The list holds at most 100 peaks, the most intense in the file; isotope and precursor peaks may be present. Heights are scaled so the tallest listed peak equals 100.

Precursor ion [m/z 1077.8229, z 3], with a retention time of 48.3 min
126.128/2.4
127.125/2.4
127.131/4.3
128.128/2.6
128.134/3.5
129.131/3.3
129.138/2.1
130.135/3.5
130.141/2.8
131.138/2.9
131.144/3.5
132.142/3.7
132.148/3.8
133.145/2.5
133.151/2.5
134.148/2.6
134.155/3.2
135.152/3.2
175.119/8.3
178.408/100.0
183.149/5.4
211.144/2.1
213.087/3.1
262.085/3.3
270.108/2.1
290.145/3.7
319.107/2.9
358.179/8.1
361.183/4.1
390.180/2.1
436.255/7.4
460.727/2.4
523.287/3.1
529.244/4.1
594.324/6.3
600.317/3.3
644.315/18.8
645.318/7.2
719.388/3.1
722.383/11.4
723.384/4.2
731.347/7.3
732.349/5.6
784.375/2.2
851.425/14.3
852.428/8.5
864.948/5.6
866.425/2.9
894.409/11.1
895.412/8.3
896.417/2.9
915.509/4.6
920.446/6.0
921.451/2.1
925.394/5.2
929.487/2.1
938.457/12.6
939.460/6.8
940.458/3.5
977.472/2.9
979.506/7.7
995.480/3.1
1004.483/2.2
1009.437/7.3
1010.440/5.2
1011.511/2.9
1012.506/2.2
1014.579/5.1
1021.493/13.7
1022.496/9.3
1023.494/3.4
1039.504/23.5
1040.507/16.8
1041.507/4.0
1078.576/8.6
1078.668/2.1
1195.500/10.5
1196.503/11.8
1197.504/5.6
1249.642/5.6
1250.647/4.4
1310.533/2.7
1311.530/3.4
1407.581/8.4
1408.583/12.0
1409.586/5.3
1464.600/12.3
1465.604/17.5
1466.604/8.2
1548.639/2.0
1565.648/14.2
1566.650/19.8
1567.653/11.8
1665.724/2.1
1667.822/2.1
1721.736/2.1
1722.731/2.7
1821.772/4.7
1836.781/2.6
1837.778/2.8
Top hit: (tmtpro)-MSAQESTPIM(ox)NGVTGPDGEDYSPWADR 99%
PTMs: a TMTpro tag on the N-terminus and oxidation on M10
Theoretical neutral mass: 3230.4457 Da
Explained intensity: 73%
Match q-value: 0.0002
From protein: BAR/IMD domain-containing adapter protein 2 (BAIAP2, Q9UQB8)
Residues: 290-316
Protein's organism: Homo sapiens
Residues whose order the peaks leave open: P8-I9, M10-N11, G12-V13, G18-E19, P23-W24
Fragment matches:
* 126.128 = reporter
* 127.125 = reporter
* 127.131 = reporter
* 128.128 = reporter
* 128.134 = reporter
* 129.131 = reporter
* 129.138 = reporter
* 130.135 = reporter
* 130.141 = reporter
* 131.138 = reporter
* 131.144 = reporter
* 132.142 = reporter
* 132.148 = reporter
* 133.145 = reporter
* 133.151 = reporter
* 134.148 = reporter
* 134.155 = reporter
* 135.152 = reporter
* 175.119 = y1
* 183.149 = int. PI-CO
* 211.144 = int. PI
* 213.087 = int. PD
* 262.085 = int. M(ox)N
* 270.108 = int. GPD
* 290.145 = y2
* 319.107 = int. M(ox)NG
* 358.179 = int. PIM(ox)
* 361.183 = y3
* 436.255 = b1
* 523.287 = b2
* 529.244 = int. PIM(ox)NG
* 594.324 = b3
* 644.315 = y5
* 645.318 = y5 M+1
* 722.383 = b4
* 723.384 = b4 M+1
* 731.347 = y6
* 732.349 = y6 M+1
* 851.425 = b5
* 852.428 = b5 M+1
* 894.409 = y7
* 895.412 = y7 M+1
* 896.417 = y7 M+2
* 920.446 = b6-H2O
* 921.451 = b6-H2O M+1
* 938.457 = b6
* 939.460 = b6 M+1
* 940.458 = b6 M+2
* 1009.437 = y8
* 1010.440 = y8 M+1
* 1011.511 = a7
* 1012.506 = a7 M+1
* 1021.493 = b7-H2O
* 1022.496 = b7-H2O M+1
* 1023.494 = b7-H2O M+2
* 1039.504 = b7
* 1040.507 = b7 M+1
* 1041.507 = b7 M+2
* 1195.500 = y10
* 1196.503 = y10 M+1
* 1197.504 = y10 M+2
* 1249.642 = b9
* 1250.647 = b9 M+1
* 1310.533 = y11
* 1311.530 = y11 M+1
* 1407.581 = y12
* 1408.583 = y12 M+1
* 1409.586 = y12 M+2
* 1464.600 = y13
* 1465.604 = y13 M+1
* 1466.604 = y13 M+2
* 1565.648 = y14
* 1566.650 = y14 M+1
* 1567.653 = y14 M+2
* 1721.736 = y16
* 1722.731 = y16 M+1

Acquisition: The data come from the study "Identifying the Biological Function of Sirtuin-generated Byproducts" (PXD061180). Species: Homo sapiens. The sample: strain: HCT116; material: cell lysate; extract: soluble fraction after 48-58 °C heat gradient; multiplexed treatments: water control, O-acetyl-ADP-ribose, ADP-ribose, nicotinamide, NAD, AMP (1 mM each). Peptides were generated by digestion with trypsin. Instrument used: Orbitrap Fusion Lumos. Fragmentation used: HCD.